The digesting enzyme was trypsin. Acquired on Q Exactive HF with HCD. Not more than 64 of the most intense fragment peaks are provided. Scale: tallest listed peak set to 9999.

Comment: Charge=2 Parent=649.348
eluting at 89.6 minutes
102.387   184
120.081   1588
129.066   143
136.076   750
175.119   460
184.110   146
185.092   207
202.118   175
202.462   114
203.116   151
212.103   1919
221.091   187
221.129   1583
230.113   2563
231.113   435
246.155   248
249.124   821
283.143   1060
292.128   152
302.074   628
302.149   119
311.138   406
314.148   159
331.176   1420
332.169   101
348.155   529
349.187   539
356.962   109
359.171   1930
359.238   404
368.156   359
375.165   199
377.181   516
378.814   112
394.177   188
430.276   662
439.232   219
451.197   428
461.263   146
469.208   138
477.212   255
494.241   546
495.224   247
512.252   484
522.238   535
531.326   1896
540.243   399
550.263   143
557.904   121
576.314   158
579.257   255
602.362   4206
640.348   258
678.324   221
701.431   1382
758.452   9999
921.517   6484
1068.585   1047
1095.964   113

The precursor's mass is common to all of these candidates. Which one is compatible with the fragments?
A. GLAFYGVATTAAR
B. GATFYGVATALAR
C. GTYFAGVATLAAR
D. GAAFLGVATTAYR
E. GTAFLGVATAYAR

B
Matched b and y ion counts: 2 for A, 15 for B, 9 for C, 2 for D and 7 for E.

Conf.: near certain
Annotated peaks:
mz,ion
175.12,y1
246.16,y2
359.24,y3
430.28,y4
531.33,y5
602.36,y6
701.43,y7
758.45,y8
921.52,y9
461.26,y9(2+)
1068.59,y10
129.07,b2
230.11,b3
377.18,b4
540.24,b5
576.31,y11-18(2+)
212.10,b3-18
359.17,b4-18
522.24,b5-18
579.26,b6-18
678.32,b7-18
202.12,a3
349.19,a4
512.25,a5
640.35,parent-18(2+)
221.09,internal YG
221.13,internal TF-28
231.11,internal TF-18
249.12,internal TF
283.14,internal FY-28
311.14,internal FY
469.21,internal TFYG
120.08,immonium F
136.08,immonium Y